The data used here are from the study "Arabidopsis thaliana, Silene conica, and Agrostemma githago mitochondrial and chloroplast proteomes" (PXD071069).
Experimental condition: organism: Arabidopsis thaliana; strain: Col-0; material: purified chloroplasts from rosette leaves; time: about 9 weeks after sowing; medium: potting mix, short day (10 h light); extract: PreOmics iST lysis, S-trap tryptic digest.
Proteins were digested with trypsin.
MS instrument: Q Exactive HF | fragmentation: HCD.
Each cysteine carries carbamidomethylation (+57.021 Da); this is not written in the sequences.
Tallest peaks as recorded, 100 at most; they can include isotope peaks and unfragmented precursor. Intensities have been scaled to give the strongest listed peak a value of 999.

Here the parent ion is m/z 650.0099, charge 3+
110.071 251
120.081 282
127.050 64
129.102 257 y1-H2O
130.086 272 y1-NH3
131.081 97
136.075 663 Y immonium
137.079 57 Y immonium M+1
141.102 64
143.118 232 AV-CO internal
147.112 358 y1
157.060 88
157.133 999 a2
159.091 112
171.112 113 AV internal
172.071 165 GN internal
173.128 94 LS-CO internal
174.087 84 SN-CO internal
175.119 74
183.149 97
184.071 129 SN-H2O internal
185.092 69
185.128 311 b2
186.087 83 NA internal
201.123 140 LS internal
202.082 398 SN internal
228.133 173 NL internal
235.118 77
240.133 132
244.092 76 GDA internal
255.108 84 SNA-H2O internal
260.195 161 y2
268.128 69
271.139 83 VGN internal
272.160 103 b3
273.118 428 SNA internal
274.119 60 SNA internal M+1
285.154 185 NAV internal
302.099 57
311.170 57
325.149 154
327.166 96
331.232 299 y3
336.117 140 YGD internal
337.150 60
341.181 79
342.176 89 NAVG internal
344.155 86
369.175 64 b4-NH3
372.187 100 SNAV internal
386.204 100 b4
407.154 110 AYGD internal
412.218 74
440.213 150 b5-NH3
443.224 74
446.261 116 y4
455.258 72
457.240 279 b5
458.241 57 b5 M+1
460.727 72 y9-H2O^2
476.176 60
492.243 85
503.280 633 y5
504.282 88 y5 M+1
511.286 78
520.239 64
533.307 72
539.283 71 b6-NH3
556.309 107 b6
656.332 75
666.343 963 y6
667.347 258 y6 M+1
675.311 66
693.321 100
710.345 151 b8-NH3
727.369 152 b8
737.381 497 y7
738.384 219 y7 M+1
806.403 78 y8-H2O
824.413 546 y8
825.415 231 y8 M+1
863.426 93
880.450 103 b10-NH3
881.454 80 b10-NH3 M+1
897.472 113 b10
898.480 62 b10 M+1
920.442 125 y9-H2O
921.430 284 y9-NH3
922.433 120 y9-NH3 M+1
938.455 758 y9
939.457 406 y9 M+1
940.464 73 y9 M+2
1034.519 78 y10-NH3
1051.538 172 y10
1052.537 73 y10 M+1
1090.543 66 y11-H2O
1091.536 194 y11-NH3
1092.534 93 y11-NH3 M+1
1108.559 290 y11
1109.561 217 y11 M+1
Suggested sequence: ALSNAVGNLGLNSAYGDALK, confident
Molecular formula: C84H138N24O29
Theoretical neutral mass: 1947.0062 Da
Error: +0.9 ppm
Explained intensity: 83%
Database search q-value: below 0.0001
Neutral mass: 1947.008 Da
Residues the ladder does not order: A1-L2, G7-N8